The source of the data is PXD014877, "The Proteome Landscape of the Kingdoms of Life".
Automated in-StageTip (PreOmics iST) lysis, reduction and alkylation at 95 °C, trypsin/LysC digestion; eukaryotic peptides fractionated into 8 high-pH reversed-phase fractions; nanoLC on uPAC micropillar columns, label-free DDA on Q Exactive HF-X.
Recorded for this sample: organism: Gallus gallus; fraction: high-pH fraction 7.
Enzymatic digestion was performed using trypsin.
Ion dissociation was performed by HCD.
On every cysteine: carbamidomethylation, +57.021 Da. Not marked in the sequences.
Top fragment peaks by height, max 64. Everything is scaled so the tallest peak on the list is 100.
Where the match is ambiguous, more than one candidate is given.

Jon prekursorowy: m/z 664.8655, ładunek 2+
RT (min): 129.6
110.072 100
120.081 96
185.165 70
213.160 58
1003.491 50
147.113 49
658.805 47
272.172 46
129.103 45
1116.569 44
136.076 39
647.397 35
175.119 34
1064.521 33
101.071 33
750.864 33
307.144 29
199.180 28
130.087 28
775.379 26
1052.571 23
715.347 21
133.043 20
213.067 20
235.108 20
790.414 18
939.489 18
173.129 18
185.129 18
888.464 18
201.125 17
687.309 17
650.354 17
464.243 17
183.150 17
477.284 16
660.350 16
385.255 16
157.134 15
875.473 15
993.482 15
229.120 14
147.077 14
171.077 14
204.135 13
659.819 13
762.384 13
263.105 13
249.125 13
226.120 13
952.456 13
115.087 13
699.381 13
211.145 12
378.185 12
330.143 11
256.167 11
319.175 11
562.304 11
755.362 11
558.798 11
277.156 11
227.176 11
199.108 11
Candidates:
1) VLLDLDM[Oxidation]QPIR - 0.99
Modifications: oxidation on M7
Precursor mass error: -0.4 ppm
Matched intensity: 26%
Bonds covered: 7 of 10
Source protein: Cholesterol transporter ABCA5 (ABCA5, A0A8V1ANP1)
Location: 602-612
Protein's organism: Gallus gallus
Neutral mass: 1327.716 Da
Residues whose order the peaks leave open: V1-L2, M7-Q8, P9-I10
Fragment matches: 175.12 -> y1, 385.26 -> y3, 660.35 -> y5, 775.38 -> y6, 888.46 -> y7, 1003.49 -> y8, 1116.57 -> y9, 558.80 -> y9^2+, 213.16 -> b2, 939.49 -> y8-64, 1052.57 -> y9-64, 185.17 -> a2, 101.07 -> imm. Q